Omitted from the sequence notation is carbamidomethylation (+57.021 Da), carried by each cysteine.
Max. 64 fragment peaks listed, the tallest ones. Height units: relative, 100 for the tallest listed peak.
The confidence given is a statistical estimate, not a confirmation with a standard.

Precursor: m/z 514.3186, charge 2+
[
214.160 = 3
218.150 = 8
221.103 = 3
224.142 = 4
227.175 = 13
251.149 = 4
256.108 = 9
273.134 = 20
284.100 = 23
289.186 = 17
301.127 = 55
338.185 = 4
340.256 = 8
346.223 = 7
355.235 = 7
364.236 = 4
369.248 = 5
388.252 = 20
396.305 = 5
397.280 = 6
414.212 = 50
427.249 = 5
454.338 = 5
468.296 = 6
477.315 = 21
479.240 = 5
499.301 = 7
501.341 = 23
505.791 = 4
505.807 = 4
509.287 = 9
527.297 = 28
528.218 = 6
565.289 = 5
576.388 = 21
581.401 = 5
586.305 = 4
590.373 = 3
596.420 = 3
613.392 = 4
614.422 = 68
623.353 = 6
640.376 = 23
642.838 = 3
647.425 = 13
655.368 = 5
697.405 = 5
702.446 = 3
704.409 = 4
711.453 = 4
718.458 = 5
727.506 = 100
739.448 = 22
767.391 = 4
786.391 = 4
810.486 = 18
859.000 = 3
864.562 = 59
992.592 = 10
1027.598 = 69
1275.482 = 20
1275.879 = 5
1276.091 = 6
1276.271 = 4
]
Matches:
1. YHLLLVAAK - 99%
Theoretical neutral mass: 1026.6226 Da; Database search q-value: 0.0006; Protein match: IQ motif containing GTPase activating protein 3 (Iqgap3, F8VQ29); Location: 566-574; Protein's organism: Mus musculus; Order taken from the database: A8-K9
Ions assigned: 218.150 y2 +AK, 289.186 y3 +A, 388.252 y4 +V, 501.341 y5 +L, 614.422 y6 +L, 727.506 y7 +L, 864.562 y8 +H, 301.127 b2 +YH, 414.212 b3 +L, 527.297 b4 +L, 640.376 b5 +L, 739.448 b6 +V, 810.486 b7 +A, 509.287 b4-H2O, 273.134 a2, 499.301 a4, 711.453 a6, 505.807 prec-NH3++, 227.175 int LL, 251.149 int HL, 340.256 int LLL, 355.235 int LVAA, 397.280 int LLVA, 477.315 int HLLL

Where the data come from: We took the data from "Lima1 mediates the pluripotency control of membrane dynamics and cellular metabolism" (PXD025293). The sample material stems from Mus musculus. Sample conditions: treatment: proximity-dependent biotinylation of Lima1 interactors; extract: anti-biotin antibody enrichment of biotinylated peptides. Digested with trypsin. The measurements were made on timsTOF Pro. Fragments with a clear isotope pattern were recalculated as singly charged ions.